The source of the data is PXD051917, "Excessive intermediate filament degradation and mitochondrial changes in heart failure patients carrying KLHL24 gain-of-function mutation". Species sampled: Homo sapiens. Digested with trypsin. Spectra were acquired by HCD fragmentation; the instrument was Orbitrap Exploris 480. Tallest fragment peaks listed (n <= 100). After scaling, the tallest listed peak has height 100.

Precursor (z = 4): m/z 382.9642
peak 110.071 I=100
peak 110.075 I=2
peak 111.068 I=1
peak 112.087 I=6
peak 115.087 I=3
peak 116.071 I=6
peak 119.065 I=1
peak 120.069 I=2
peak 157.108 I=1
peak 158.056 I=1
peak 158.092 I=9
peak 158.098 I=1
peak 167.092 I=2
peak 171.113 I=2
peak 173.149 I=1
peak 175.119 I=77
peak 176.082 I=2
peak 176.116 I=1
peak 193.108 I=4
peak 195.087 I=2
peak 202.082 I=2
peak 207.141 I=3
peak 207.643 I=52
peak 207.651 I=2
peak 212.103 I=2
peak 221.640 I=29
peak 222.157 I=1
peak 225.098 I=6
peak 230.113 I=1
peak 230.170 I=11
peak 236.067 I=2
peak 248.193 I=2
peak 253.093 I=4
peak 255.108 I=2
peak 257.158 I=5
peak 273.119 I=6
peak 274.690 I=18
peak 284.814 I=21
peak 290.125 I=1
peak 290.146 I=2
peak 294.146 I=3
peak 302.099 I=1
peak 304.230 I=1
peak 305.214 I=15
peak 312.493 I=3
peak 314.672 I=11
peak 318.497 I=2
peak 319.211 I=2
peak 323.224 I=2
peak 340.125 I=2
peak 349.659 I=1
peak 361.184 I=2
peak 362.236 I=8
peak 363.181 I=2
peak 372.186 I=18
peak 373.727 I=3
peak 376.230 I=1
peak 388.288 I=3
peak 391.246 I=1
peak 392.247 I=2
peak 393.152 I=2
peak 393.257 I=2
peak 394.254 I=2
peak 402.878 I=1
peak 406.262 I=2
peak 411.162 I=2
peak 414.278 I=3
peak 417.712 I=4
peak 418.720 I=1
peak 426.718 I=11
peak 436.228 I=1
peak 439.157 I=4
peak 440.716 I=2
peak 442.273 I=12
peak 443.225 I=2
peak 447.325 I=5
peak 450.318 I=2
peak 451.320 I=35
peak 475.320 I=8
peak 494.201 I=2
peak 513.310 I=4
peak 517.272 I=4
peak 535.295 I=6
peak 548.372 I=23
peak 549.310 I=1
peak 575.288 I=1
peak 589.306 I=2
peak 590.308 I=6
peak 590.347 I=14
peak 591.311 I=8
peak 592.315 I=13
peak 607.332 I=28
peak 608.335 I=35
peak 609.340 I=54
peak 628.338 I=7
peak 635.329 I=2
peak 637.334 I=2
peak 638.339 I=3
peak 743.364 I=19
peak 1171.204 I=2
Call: (tmtpro)-HADDHTPK(tmtpro) (0.99)
Formula: C54[13C]14H107N15[15N]4O20
Theoretical neutral mass: 1527.8291 Da
Share of listed intensity explained: 38%
Backbone bonds with an ion: 7 of 7
Source protein: Tight junction protein 1 (TJP1, Q07157)
Position in protein: 358-365
Organism: Homo sapiens
Measured neutral mass: 1527.828 Da
Order not fixed by the main ion series: none
Interpreted peaks:
- y1, 451.320
- y2, 548.372
- y2^2+, 274.690
- b1, 442.273
- b1^2+, 221.640
- b2, 513.310
- b2^2+, 257.158
- b3, 628.338
- b3^2+, 314.672
- b4, 743.364
- b4^2+, 372.186
- b5^2+, 440.716
- b5^3+, 294.146
- b4-H2O^2+, 363.181
- a1, 414.278
- int(ADD), 302.099
- int(ADDH), 439.157
- immonium H, 110.071
- whole tag, 305.214